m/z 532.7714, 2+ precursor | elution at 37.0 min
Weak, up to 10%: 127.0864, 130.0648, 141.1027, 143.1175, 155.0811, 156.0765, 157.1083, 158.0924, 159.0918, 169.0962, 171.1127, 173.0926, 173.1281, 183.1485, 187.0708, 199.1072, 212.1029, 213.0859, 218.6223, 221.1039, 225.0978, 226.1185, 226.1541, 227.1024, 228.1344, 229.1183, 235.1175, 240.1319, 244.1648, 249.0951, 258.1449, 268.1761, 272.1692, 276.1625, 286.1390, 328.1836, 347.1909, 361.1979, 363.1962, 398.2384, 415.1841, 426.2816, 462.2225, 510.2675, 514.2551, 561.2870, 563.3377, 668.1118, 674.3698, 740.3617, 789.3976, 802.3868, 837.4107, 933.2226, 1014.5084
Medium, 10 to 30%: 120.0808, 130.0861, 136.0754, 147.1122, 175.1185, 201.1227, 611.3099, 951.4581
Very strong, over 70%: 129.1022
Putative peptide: LGGPETFTSR - 99%
Calculated mass: 1063.5298 Da
Matched intensity: 25%
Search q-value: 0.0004
Measured neutral mass: 1063.528 Da
Stretches of unproven order: T8-S9
Identified fragments: 120.08 imm F, 143.12 a2, 157.11 y1-H2O, 158.09 y1-NH3, 171.11 b2, 175.12 y1, 212.10 internal GGP, 228.13 b3, 363.20 y3, 510.27 y4, 611.31 y5, 740.36 y6, 837.41 y7, 951.46 y9
Looks chimeric with: FKDIVDAEK, charge 2, m/z 532.78; its peaks: 147.11 y1, 347.19 y3, 462.22 y4, 561.29 y5, 674.37 y6, 789.40 y7

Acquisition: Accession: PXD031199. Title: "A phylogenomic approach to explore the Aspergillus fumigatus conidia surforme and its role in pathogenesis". Digestion enzyme: trypsin. Source instrument: Q Exactive HF.